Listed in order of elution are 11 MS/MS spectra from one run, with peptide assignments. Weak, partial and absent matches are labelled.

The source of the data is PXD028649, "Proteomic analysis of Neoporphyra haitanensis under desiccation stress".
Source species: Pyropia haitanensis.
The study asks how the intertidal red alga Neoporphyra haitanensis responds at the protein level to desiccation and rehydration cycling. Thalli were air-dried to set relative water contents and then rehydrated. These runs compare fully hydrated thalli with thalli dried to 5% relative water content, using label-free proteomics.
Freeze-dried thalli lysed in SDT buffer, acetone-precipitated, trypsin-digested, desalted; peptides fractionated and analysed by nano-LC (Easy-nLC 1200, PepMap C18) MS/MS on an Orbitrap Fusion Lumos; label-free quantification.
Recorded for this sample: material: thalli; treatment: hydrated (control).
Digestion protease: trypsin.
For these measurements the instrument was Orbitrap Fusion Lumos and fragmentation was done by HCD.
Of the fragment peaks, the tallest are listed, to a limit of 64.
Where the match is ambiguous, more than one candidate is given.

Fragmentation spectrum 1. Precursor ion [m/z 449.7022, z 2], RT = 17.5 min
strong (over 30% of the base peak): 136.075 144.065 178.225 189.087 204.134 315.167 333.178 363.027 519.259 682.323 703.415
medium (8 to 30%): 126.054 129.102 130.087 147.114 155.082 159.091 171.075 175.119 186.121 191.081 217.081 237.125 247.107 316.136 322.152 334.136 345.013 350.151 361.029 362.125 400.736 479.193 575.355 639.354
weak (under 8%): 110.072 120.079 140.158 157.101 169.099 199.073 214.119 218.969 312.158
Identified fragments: y1 +K 147.114 | y2 +G 204.134 | y3 +E 333.178 | y4 +W 519.259 | y5 +Y 682.323 | b2 +DT 217.081 | y1-H2O 129.102 | y1-NH3 130.087 | y3-H2O 315.167 | b2-H2O 199.073 | a2 189.087 | int(YW) 350.151 | int(YWE) 479.193 | Imm-Y 136.075 | Imm-W 159.091
Candidate sequences:
1. DTYWEGK | 99%
PTMs: none
Monoisotopic mass: 897.3868 Da
Mass error: +3.3 ppm
Protein: Uncharacterized protein (I4F81_008067, A0ACC3C5U3)
Position in protein: 52-58

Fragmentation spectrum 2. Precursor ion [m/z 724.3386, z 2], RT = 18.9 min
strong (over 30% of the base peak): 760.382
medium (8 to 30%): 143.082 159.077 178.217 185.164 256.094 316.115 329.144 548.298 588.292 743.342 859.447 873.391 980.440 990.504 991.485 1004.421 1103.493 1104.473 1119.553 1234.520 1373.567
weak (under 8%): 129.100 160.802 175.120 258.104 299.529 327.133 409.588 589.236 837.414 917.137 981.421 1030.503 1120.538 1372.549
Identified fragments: y1 +R 175.120 | y4 +MNK 548.298 | y6 +PD 760.382 | y7 +V 859.447 | y8 +M 990.504 | b2 +AA 143.082 | b4 +AD 329.144 | b6 +EM 589.236 | y6-NH3 743.342 | int(ADE) 316.115
Candidate sequences:
1. AAADEMVPDMNKR | 99%
PTMs: none
Monoisotopic mass: 1446.6595 Da
Mass error: +2.1 ppm

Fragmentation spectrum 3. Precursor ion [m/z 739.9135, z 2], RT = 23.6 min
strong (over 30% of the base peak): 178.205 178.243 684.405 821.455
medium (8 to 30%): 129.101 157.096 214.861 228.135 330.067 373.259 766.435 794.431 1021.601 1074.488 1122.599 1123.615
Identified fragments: y3 +VVR 373.259 | y6 +PVD 684.405 | y7 +H 821.455 | b2 +GV 157.096 | b3 +A 228.135 | b8 794.431 | a2 129.101
Candidate sequences:
1. GVAQTSLHPVDVVR via the M+1 peak | 90%
PTMs: none
Monoisotopic mass: 1476.8049 Da
Protein: Uncharacterized protein (I4F81_001431, A0ACC3BMW6)
Position in protein: 64-77

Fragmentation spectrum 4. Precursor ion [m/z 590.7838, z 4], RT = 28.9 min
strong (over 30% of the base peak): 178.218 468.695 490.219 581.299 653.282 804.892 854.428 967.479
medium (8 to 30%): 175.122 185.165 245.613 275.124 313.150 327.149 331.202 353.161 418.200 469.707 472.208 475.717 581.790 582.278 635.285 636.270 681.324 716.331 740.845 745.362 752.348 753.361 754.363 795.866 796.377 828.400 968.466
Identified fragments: none made
Candidate sequences: no peptide assigned

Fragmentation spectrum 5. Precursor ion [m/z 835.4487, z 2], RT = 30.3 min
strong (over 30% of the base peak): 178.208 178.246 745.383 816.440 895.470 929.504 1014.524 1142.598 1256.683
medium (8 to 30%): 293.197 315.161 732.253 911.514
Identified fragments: y8 745.383 | y10 +LA 929.504 | y12 +NV 1142.598 | y13 +N 1256.683 | b3 +VTN 315.161
Candidate sequences:
1. VTNVNNVLAGENGGALK | 90%
PTMs: none
Monoisotopic mass: 1668.8795 Da
Mass error: +2.0 ppm

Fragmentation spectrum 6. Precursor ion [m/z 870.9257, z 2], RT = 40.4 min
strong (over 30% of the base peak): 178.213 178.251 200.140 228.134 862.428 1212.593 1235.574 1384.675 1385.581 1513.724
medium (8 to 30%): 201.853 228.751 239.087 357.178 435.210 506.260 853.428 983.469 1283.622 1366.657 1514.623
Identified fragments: y5 506.260 | y9 983.469 | y11 +TQ 1212.593 | y12 +A 1283.622 | y13 +T 1384.675 | y14 +E 1513.724 | b2 +NL 228.134 | b3 +E 357.178 | b11 1235.574 | y13-H2O 1366.657 | b8-H2O 853.428 | a2 200.140
Candidate sequences:
1. NLETATQLLNDASSNK with a sodium ion in place of a proton (+21.982 Da); the site is not settled | 40%

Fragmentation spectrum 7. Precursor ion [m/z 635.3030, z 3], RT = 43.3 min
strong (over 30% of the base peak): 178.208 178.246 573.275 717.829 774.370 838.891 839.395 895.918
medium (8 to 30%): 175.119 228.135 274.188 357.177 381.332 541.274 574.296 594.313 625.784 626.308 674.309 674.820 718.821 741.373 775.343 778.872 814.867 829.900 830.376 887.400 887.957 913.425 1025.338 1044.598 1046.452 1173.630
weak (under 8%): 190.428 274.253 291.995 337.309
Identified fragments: y1 +R 175.119 | y6 741.373 | y12(2+) 674.309 | y13(2+) +S 717.829 | y14(2+) +L 774.370 | y15(2+) +E 838.891 | y16(2+) +N 895.918 | b2 +IN 228.135 | b3 +E 357.177 | y15-NH3(2+) 830.376 | y16-NH3(2+) 887.400 | y15(2+)+i 839.395
Candidate sequences:
1. INELSGNIQGDFGQSFR with a sodium ion in place of a proton (+21.982 Da) (unlocalised) | 40%

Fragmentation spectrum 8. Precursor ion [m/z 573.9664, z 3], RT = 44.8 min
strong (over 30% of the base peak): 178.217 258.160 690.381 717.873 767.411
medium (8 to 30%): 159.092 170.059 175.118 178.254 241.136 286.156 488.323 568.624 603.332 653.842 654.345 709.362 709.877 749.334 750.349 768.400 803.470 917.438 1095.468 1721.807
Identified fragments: none made
Candidate sequences: no reliable match

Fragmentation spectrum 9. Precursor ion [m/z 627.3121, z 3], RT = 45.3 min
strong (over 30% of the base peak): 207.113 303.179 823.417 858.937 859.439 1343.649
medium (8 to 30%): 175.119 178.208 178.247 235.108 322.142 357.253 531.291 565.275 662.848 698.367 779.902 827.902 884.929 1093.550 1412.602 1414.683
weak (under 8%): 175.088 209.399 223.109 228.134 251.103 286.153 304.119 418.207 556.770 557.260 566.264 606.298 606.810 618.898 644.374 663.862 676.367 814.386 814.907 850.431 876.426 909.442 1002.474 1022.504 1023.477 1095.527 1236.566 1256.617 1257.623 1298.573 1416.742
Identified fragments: none made
Candidate sequences: unknown

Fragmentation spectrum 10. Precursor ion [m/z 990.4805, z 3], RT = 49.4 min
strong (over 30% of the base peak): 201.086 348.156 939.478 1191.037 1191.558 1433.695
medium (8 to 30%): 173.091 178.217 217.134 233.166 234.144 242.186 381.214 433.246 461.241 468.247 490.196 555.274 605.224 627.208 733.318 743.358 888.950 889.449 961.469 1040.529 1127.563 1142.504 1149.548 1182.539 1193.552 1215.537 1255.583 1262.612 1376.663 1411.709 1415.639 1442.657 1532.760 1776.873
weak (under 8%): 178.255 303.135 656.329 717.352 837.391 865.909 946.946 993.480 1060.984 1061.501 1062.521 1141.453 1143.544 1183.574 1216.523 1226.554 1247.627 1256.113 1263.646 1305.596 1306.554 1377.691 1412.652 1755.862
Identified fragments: none made
Candidate sequences: not identified

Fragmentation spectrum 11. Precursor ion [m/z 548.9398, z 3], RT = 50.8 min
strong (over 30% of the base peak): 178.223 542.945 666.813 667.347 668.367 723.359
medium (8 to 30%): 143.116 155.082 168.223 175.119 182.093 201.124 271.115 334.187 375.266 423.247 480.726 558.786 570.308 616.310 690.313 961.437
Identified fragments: y1 +R 175.119 | y4 +FTF 570.308 | y5 +P 667.347 | y5(2+) 334.187 | y8(2+) +VGD[Cation:Na] 480.726 | y10(2+) +GV 558.786 | y12(2+) +TD 666.813 | y13(2+) +I 723.359 | b2-H2O 182.093 | b10-NH3 961.437 | p-H2O(3+) 542.945
Candidate sequences:
1. QAITDGVVGDPFTFR + a sodium ion in place of a proton (+21.982 Da) (site open) | 90%
Protein: Uncharacterized protein (I4F81_006538, A0ACC3C123)
Position in protein: 160-174